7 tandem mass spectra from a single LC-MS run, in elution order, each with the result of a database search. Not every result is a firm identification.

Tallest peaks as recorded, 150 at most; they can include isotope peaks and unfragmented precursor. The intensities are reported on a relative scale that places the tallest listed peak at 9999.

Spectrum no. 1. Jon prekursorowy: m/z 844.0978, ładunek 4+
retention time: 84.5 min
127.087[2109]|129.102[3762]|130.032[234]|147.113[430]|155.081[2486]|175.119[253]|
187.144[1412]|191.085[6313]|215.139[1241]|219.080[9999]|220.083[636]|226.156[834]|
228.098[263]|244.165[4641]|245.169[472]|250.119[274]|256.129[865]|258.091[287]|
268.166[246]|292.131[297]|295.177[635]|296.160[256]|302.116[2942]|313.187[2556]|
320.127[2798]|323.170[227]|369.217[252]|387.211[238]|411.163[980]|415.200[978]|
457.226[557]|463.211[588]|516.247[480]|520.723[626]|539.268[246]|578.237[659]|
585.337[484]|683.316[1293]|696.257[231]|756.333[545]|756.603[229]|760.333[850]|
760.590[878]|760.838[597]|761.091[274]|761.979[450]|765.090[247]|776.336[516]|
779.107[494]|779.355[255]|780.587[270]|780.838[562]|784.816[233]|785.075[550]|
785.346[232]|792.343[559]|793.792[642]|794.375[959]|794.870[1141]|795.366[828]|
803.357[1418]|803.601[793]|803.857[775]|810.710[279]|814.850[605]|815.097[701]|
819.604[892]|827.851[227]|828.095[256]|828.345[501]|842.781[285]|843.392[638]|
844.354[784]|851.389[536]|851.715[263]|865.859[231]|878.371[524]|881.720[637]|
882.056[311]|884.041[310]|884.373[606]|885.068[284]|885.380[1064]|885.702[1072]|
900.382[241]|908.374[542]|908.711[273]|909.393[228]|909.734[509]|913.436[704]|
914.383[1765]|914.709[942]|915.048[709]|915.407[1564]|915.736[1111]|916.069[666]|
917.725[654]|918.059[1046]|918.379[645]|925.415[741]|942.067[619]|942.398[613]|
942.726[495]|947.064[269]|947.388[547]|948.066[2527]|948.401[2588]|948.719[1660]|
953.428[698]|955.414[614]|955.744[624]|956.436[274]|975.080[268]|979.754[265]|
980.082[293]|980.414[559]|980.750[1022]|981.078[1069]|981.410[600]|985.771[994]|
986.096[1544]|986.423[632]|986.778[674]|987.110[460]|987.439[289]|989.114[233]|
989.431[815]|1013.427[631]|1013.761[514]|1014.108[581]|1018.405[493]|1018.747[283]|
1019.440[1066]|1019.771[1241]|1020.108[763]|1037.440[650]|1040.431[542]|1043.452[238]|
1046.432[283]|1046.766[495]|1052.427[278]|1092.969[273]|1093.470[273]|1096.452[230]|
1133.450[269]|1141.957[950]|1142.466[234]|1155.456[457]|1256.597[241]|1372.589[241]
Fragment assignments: 147.113 [y1] | 244.165 [y2] | 411.163 [y3] | 683.316 [y6] | 925.415 [y8] | 463.211 [y8²⁺] | 1040.431 [y9] | 520.723 [y9²⁺] | 1155.456 [y10] | 578.237 [y10²⁺] | 219.080 [b2] | 320.127 [b3] | 129.102 [y1-H2O] | 226.156 [y2-H2O] | 313.187 [y3-H3PO4] | 585.337 [y6-H3PO4] | 793.792 [y14-H3PO4²⁺] | 1141.957 [y20-H3PO4²⁺] | 155.081 [b2-CH4SO] | 256.129 [b3-CH4SO] | 302.116 [b3-H2O] | 415.200 [b4-H2O] | 516.247 [b5-H2O] | 191.085 [a2] | 292.131 [a3] | 827.851 [prec-CH4SO⁴⁺] | 187.144 [int. TL-CO] | 215.139 [int. TL] | 220.083 [b2 isotope] | 245.169 [y2 isotope] | 828.095 [prec-CH4SO⁴⁺ isotope] | 828.345 [prec-CH4SO⁴⁺ 2nd isotope] | 1142.466 [y20-H3PO4²⁺ isotope]
Possible peptides:
- M(+15.99)ATLTSGGEKPNKDLES(+79.97)C(+57.02)SDDDNQGSKS(+79.97)PK at M+1: about even
- M(+15.99)ATLTSGGEKPNKDLESC(+57.02)S(+79.97)DDDNQGSKS(+79.97)PK at M+1: less likely
Same sequence; the site is what is uncertain.
Organism: Homo sapiens

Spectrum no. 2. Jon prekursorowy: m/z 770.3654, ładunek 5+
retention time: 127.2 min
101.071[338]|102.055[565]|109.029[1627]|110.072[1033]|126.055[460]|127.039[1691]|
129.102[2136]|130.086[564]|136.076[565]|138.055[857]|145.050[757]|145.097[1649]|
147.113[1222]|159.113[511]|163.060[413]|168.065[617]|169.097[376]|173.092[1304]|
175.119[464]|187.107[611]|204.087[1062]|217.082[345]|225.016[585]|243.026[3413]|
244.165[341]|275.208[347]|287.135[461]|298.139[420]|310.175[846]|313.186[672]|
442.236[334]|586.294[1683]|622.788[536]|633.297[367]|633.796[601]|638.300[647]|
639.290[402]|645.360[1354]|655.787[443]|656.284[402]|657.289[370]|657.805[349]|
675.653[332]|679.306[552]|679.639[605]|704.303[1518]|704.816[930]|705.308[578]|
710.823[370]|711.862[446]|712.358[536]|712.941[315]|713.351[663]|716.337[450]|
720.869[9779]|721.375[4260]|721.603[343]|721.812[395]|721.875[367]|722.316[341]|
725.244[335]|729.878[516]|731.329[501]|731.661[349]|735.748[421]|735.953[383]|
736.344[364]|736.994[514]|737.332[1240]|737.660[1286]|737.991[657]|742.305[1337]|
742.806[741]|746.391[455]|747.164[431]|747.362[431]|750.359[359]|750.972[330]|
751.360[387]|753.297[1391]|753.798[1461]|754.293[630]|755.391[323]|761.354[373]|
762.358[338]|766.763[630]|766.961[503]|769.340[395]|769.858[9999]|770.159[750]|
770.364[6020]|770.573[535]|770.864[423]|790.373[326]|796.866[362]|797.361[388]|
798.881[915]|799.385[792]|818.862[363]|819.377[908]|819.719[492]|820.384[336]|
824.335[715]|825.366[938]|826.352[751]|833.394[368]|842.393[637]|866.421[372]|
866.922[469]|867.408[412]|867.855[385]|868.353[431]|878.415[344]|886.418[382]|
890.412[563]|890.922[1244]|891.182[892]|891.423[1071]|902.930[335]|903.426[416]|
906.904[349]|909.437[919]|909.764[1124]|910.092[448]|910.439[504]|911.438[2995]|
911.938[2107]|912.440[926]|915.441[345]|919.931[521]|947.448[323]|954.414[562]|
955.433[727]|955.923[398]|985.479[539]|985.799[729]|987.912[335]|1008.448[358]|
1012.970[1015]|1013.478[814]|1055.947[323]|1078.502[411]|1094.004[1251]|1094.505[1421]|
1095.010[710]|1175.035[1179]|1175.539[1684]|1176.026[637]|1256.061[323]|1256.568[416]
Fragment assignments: 147.113 [y1] | 645.360 [y6] | 442.236 [y8²⁺] | 750.359 [y14²⁺] | 798.881 [y15²⁺] | 712.941 [y34⁵⁺] | 735.748 [y35⁵⁺] | 173.092 [b2] | 287.135 [b3] | 129.102 [y1-H2O] | 130.086 [y1-NH3] | 790.373 [y15-NH3²⁺] | 833.394 [y16-H3PO4²⁺] | 145.097 [a2] | 766.763 [prec-NH3⁵⁺] | 770.159 [prec⁵⁺] | 101.071 [imm(Q)] | 110.072 [imm(H)] | 136.076 [imm(Y)] | 735.953 [y35⁵⁺ isotope] | 766.961 [prec-NH3⁵⁺ isotope] | 770.364 [prec⁵⁺ isotope] | 799.385 [y15²⁺ isotope]
Possible peptides:
- TANPSKTIDLGAAAHYTGDKAS(+79.97)PDQNASTHTPQSSVK at M+1: less likely
- TANPS(+79.97)KTIDLGAAAHYTGDKASPDQNASTHTPQSSVK at M+1: less likely
- TANPSKT(+79.97)IDLGAAAHYTGDKASPDQNASTHTPQSSVK at M+1: less likely
Same sequence; the site is what is uncertain.

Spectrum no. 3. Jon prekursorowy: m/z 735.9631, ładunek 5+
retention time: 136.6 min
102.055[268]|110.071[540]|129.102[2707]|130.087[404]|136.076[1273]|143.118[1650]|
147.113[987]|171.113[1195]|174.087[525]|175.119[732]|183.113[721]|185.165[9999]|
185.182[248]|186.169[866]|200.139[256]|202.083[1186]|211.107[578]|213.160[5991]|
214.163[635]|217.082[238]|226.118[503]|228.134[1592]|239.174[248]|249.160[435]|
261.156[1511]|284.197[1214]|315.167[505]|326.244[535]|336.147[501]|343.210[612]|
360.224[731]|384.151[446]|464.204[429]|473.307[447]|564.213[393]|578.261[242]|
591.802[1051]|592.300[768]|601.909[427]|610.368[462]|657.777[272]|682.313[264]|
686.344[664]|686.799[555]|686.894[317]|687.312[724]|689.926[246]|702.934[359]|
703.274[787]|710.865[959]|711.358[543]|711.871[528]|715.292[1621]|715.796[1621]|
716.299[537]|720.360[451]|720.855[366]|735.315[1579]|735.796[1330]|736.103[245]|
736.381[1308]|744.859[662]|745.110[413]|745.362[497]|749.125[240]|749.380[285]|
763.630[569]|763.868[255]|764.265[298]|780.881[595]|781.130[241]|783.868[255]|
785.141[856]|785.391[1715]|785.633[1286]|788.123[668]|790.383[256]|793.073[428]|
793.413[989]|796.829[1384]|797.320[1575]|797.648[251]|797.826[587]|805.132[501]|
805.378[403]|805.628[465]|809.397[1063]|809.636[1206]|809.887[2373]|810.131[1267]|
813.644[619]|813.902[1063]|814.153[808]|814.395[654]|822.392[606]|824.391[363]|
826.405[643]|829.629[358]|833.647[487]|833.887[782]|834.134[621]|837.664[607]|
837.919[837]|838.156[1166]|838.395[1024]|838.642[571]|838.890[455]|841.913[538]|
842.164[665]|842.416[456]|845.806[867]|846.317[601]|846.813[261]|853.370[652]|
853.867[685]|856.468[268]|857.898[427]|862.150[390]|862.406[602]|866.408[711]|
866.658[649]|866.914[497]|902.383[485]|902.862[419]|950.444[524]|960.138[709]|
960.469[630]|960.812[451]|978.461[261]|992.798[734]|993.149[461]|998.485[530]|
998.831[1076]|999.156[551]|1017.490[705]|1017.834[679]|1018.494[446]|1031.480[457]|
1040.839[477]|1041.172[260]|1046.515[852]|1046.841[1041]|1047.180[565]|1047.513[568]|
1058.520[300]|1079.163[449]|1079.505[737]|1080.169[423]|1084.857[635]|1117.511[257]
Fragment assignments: 147.113 [y1] | 261.156 [y2] | 360.224 [y3] | 473.307 [y4] | 610.368 [y5] | 856.468 [y7] | 783.868 [y13²⁺] | 213.160 [b2] | 326.244 [b3] | 129.102 [y1-H2O] | 130.087 [y1-NH3] | 591.802 [y10-H2O²⁺] | 1046.515 [b21-NH3²⁺] | 185.165 [a2] | 228.134 [int. GAV] | 315.167 [int. INS] | 102.055 [imm(E)] | 110.071 [imm(H)] | 186.169 [a2 isotope] | 214.163 [b2 isotope] | 592.300 [y10-H2O²⁺ isotope]
Possible peptides:
- LVINSGN(+0.98)GAVEDRKPSGLNGEAS(+79.97)KSQEM(+15.99)VHLVNK at M+1: about even
- LVINSGNGAVEDRKPSGLN(+0.98)GEAS(+79.97)KSQEM(+15.99)VHLVNK at M+1: less likely
- LVINSGNGAVEDRKPSGLNGEASKS(+79.97)QEM(+15.99)VHLVNK at M+2: less likely
- LVIN(+0.98)SGNGAVEDRKPSGLNGEAS(+79.97)KSQEM(+15.99)VHLVNK at M+1: less likely
Organism: Homo sapiens

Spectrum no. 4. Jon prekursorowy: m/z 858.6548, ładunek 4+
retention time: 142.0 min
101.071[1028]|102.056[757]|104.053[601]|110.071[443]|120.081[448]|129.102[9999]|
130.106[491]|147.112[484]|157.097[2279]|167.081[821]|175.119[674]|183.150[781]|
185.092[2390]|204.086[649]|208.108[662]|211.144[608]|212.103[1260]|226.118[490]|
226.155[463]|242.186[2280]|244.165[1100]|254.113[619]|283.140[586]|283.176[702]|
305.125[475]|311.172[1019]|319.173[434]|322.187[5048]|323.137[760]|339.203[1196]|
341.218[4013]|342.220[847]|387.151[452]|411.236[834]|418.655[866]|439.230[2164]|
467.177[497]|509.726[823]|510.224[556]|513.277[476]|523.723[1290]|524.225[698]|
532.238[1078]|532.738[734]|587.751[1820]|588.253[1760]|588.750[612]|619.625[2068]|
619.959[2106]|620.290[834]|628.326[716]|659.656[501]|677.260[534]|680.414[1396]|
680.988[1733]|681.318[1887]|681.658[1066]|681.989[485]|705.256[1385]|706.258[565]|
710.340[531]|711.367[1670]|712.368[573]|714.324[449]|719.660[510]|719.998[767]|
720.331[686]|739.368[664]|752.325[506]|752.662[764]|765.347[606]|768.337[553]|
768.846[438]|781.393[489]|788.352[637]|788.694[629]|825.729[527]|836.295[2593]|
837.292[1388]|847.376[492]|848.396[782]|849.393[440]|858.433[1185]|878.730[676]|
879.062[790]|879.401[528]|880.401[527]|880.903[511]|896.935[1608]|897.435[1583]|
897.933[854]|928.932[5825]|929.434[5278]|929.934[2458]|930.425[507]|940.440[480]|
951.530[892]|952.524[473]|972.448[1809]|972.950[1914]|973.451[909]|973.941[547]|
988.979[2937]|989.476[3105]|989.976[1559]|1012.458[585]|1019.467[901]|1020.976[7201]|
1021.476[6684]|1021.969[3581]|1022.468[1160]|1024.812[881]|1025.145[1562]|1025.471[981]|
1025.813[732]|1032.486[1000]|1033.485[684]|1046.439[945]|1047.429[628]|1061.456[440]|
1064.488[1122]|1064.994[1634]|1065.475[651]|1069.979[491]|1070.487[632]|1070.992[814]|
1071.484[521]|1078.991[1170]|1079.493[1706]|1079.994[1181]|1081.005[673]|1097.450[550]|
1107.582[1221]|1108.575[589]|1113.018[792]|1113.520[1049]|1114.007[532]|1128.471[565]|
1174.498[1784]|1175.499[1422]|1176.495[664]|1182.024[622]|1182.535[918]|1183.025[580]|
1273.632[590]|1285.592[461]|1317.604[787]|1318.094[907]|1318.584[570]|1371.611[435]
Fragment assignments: 175.119 [y1] | 322.187 [y2] | 1097.450 [y9] | 928.932 [y17²⁺] | 619.625 [y17³⁺] | 972.448 [y18²⁺] | 1020.976 [y19²⁺] | 680.988 [y19³⁺] | 1064.488 [y20²⁺] | 1113.018 [y21²⁺] | 242.186 [b2] | 680.414 [b8] | 951.530 [b11] | 720.331 [y6-CH4SO] | 714.324 [y13-H2O²⁺] | 896.935 [y17-CH4SO²⁺] | 988.979 [y19-CH4SO²⁺] | 1012.458 [y19-NH3²⁺] | 1032.486 [y20-CH4SO²⁺] | 1107.582 [b13-H3PO4] | 1285.592 [b14-NH3] | 212.103 [int. PGG] | 226.118 [int. GAP] | 283.176 [int. KPG] | 311.172 [int. PGGV] | 439.230 [int. PGGVGA] | 102.056 [imm(E)] | 104.053 [imm(M)] | 120.081 [imm(F)] | 619.959 [y17³⁺ isotope] | 620.290 [y17³⁺ 2nd isotope] | 681.318 [y19³⁺ isotope] | 681.658 [y19³⁺ 2nd isotope] | 681.989 [y19³⁺ 3rd isotope] | 897.435 [y17-CH4SO²⁺ isotope] | 897.933 [y17-CH4SO²⁺ 2nd isotope] | 929.434 [y17²⁺ isotope] | 929.934 [y17²⁺ 2nd isotope] | 952.524 [b11 isotope] | 972.950 [y18²⁺ isotope] | 973.451 [y18²⁺ 2nd isotope] | 989.476 [y19-CH4SO²⁺ isotope] | 989.976 [y19-CH4SO²⁺ 2nd isotope] | 1021.476 [y19²⁺ isotope] | 1021.969 [y19²⁺ 2nd isotope] | 1022.468 [y19²⁺ 3rd isotope] | 1064.994 [y20²⁺ isotope] | 1113.520 [y21²⁺ isotope]
Possible peptides:
- LKPGGVGAPSSSS(+79.97)PSPSPSARPGPPPSEEAM(+15.99)DFR at M+2: about even
- LKPGGVGAPSSS(+79.97)SPSPSPSARPGPPPSEEAM(+15.99)DFR at M+2: less likely
- LKPGGVGAPS(+79.97)SSSPSPSPSARPGPPPSEEAM(+15.99)DFR at M+2: less likely
- LKPGGVGAPSS(+79.97)SSPSPSPSARPGPPPSEEAM(+15.99)DFR at M+2: less likely
Same sequence; the site is what is uncertain.
Organism: Homo sapiens

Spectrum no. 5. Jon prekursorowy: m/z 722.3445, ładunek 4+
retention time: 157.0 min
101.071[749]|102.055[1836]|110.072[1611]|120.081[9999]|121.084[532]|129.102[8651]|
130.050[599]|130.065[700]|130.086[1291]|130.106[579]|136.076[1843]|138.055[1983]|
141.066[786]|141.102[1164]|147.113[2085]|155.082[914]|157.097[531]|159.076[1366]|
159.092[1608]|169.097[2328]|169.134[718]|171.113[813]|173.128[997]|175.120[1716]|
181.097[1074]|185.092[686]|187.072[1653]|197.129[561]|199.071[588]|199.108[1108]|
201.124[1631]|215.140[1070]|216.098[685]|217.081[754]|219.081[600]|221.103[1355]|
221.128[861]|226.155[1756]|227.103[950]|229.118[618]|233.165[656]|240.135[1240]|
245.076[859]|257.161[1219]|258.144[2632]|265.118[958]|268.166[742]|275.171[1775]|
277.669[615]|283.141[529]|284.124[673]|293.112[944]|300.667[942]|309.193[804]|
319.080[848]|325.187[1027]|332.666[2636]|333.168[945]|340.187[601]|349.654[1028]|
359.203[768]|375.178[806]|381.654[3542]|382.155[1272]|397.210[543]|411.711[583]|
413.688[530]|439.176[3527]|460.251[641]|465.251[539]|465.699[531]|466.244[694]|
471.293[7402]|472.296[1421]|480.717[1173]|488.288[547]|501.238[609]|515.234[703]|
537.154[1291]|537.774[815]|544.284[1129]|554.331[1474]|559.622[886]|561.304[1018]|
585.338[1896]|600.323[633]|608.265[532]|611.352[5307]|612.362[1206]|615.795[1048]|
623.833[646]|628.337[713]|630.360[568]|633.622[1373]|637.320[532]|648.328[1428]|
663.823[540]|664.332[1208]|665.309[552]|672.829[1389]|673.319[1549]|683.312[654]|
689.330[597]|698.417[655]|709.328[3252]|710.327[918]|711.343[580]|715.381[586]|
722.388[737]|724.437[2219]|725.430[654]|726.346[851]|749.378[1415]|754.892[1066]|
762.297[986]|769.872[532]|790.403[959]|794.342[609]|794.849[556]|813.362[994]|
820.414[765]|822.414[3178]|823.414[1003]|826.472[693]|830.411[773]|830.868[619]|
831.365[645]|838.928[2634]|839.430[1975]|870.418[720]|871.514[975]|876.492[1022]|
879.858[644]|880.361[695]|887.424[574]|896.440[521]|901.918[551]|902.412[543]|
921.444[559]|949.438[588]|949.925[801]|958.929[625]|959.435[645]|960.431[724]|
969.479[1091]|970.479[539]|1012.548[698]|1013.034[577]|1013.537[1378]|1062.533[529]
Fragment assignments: 147.113 [y1] | 275.171 [y2] | 471.293 [y4] | 709.328 [y6] | 822.414 [y7] | 411.711 [y7²⁺] | 969.479 [y8] | 219.081 [b2] | 537.154 [b4] | 762.297 [b6] | 381.654 [b6²⁺] | 465.699 [b8²⁺] | 515.234 [b9²⁺] | 608.265 [b11²⁺] | 794.342 [b14²⁺] | 129.102 [y1-H2O] | 130.086 [y1-NH3] | 257.161 [y2-H2O] | 258.144 [y2-NH3] | 554.331 [y5-H3PO4] | 277.669 [y5-H3PO4²⁺] | 611.352 [y6-H3PO4] | 724.437 [y7-H3PO4] | 871.514 [y8-H3PO4] | 1013.034 [y19-H3PO4²⁺] | 155.082 [b2-CH4SO] | 439.176 [b4-H3PO4] | 664.332 [b6-H3PO4] | 332.666 [b6-H3PO4²⁺] | 466.244 [b9-H3PO4²⁺] | 949.438 [b17-H2O²⁺] | 949.925 [b17-NH3²⁺] | 268.166 [int. PAV] | 325.187 [int. PVQ] | 101.071 [imm(Q)] | 102.055 [imm(E)] | 110.072 [imm(H)] | 120.081 [imm(F)] | 121.084 [imm(F) isotope] | 333.168 [b6-H3PO4²⁺ isotope] | 382.155 [b6²⁺ isotope] | 472.296 [y4 isotope] | 710.327 [y6 isotope] | 794.849 [b14²⁺ isotope] | 823.414 [y7 isotope] | 970.479 [y8 isotope] | 1013.537 [y19-H3PO4²⁺ isotope]
Possible peptides:
- AM(+15.99)HT(+79.97)PKPAVGEEKDINTFLGT(+79.97)PVQK at M+2: more likely than not
- AM(+15.99)HT(+79.97)PKPAVGEEKDIN(+0.98)TFLGT(+79.97)PVQK at M+1: less likely
Either deamidation, or the instrument picked a heavier isotope.
Organism: Homo sapiens

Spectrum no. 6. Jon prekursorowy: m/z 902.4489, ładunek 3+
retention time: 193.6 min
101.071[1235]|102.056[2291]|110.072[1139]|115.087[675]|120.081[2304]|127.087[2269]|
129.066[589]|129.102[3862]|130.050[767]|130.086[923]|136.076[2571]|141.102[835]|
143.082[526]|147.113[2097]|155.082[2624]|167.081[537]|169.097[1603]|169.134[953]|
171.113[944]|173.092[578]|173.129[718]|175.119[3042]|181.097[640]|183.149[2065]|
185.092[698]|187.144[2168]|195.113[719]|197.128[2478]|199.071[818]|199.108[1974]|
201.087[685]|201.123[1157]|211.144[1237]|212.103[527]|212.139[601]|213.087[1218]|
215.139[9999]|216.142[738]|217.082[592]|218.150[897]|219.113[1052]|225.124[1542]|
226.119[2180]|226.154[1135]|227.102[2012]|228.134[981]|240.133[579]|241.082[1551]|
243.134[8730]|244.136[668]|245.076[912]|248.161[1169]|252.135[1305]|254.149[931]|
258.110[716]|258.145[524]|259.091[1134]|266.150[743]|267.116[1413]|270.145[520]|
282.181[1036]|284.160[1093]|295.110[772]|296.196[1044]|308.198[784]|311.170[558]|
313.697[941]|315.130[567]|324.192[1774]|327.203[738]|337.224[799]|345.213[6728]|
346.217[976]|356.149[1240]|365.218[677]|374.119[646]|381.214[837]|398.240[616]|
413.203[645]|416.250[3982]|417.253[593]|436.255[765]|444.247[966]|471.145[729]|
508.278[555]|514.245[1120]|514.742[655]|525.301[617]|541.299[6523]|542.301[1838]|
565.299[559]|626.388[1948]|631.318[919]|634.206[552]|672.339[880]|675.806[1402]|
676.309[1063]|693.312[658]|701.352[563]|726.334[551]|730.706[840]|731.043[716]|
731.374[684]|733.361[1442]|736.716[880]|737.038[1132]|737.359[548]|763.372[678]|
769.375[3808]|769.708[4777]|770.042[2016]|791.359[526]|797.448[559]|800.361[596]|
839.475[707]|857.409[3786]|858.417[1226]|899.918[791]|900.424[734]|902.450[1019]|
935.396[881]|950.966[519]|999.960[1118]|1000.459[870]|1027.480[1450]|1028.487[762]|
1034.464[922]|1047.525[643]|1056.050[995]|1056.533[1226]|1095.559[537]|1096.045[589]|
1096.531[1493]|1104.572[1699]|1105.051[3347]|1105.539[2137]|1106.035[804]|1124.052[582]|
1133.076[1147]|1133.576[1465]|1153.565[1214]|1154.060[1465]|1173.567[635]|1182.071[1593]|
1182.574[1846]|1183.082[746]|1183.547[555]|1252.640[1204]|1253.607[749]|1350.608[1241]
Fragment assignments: 175.119 [y1] | 631.318 [y5] | 857.409 [y7] | 1350.608 [y11] | 675.806 [y11²⁺] | 726.334 [y12²⁺] | 899.918 [y15²⁺] | 999.960 [y17²⁺] | 1153.565 [y20²⁺] | 1182.071 [y21²⁺] | 243.134 [b2] | 1027.480 [y9-H3PO4] | 514.245 [y9-H3PO4²⁺] | 1252.640 [y11-H3PO4] | 791.359 [y13-NH3²⁺] | 950.966 [y17-H3PO4²⁺] | 1056.050 [y19-H3PO4²⁺] | 1096.531 [y19-NH3²⁺] | 1104.572 [y20-H3PO4²⁺] | 1133.076 [y21-H3PO4²⁺] | 1173.567 [y21-NH3²⁺] | 225.124 [b2-H2O] | 324.192 [b3-H2O] | 381.214 [b4-H2O] | 102.056 [a1] | 215.139 [a2] | 252.135 [int. GPP] | 254.149 [int. VGP] | 282.181 [int. PLA] | 308.198 [int. PPL] | 327.203 [int. TPK] | 365.218 [int. GPPL] | 508.278 [int. PPLAE] | 101.071 [imm(Q)] | 120.081 [imm(F)] | 216.142 [a2 isotope] | 244.136 [b2 isotope] | 676.309 [y11²⁺ isotope] | 858.417 [y7 isotope] | 900.424 [y15²⁺ isotope] | 1000.459 [y17²⁺ isotope] | 1028.487 [y9-H3PO4 isotope] | 1133.576 [y21-H3PO4²⁺ isotope] | 1154.060 [y20²⁺ isotope] | 1182.574 [y21²⁺ isotope] | 1183.082 [y21²⁺ 2nd isotope]
Possible peptides:
- ELVGPPLAETVFTPKTS(+79.97)PENVQDR at M+1: more likely than not
- ELVGPPLAETVFTPKT(+79.97)SPENVQDR at M+1: less likely
Same sequence; the site is what is uncertain.
Organism: Homo sapiens

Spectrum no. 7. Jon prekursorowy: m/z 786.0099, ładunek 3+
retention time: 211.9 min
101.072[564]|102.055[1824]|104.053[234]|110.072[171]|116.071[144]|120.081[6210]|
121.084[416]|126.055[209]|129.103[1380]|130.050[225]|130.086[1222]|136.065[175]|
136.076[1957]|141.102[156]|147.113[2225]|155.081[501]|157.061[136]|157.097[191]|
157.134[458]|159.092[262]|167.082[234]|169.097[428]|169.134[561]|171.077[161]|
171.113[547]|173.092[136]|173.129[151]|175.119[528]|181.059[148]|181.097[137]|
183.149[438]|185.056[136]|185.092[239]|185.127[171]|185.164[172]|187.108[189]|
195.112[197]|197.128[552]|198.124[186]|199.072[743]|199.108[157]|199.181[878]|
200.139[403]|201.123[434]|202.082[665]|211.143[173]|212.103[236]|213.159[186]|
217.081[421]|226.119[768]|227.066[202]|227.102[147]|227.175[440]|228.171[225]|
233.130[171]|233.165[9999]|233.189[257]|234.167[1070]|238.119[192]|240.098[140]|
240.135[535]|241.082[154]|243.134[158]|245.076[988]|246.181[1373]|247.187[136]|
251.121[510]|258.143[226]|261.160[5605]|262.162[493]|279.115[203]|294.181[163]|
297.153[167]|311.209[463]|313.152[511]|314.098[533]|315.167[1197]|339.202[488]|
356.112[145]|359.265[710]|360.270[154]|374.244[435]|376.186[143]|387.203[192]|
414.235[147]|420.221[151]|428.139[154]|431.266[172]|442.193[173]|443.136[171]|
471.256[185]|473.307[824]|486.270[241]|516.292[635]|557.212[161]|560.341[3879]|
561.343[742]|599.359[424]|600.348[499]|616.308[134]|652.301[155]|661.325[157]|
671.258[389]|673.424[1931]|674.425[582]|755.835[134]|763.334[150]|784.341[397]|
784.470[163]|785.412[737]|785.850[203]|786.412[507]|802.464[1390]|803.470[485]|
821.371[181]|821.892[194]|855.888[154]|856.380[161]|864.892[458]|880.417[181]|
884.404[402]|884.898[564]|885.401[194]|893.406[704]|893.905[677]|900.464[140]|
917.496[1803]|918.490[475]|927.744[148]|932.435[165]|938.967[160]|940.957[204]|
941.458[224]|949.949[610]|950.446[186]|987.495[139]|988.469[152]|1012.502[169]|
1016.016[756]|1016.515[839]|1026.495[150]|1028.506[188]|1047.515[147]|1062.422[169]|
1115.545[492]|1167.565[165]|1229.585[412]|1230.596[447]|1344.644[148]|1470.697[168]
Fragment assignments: 147.113 [y1] | 246.181 [y2] | 359.265 [y3] | 473.307 [y4] | 560.341 [y5] | 673.424 [y6] | 802.464 [y7] | 917.496 [y8] | 261.160 [b2] | 374.244 [b3] | 431.266 [b4] | 129.103 [y1-H2O] | 130.086 [y1-NH3] | 228.171 [y2-H2O] | 900.464 [y8-NH3] | 599.359 [b6-H3PO4] | 233.165 [a2] | 169.097 [int. VS-H2O] | 171.113 [int. IG] | 173.129 [int. IS-CO] | 185.164 [int. LV-CO] | 187.108 [int. VS] | 199.072 [int. SE-H2O] | 199.181 [int. II-CO] | 201.123 [int. IS] | 202.082 [int. SN] | 213.159 [int. LV] | 217.081 [int. SE] | 227.066 [int. ED-H2O] | 227.175 [int. II] | 243.134 [int. EI] | 245.076 [int. ED] | 297.153 [int. ISN-H2O] | 315.167 [int. ISN] | 414.235 [int. SNLV] | 102.055 [imm(E)] | 120.081 [imm(F)] | 121.084 [imm(F) isotope] | 234.167 [a2 isotope] | 247.187 [y2 isotope] | 262.162 [b2 isotope] | 360.270 [y3 isotope] | 561.343 [y5 isotope] | 674.425 [y6 isotope] | 803.470 [y7 isotope]
Possible peptides:
- FIIGS(+79.97)VSEDNS(+79.97)EDEISNLVK at M+1: about even
- FIIGSVS(+79.97)EDNS(+79.97)EDEISNLVK at M+1: less likely
- FIIGS(+79.97)VS(+79.97)EDNSEDEISNLVK at M+1: less likely
Same sequence; the site is what is uncertain.
Organism: Homo sapiens

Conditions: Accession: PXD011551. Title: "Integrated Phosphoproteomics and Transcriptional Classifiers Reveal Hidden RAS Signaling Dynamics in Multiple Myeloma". Organism: Homo sapiens. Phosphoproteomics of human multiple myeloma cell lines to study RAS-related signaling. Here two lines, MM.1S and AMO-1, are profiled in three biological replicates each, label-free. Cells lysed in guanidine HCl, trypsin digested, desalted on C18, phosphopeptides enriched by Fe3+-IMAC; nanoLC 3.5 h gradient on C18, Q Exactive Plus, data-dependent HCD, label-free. The enzyme used for digestion was trypsin. The instrument was Q Exactive Plus, and the fragmentation method was HCD.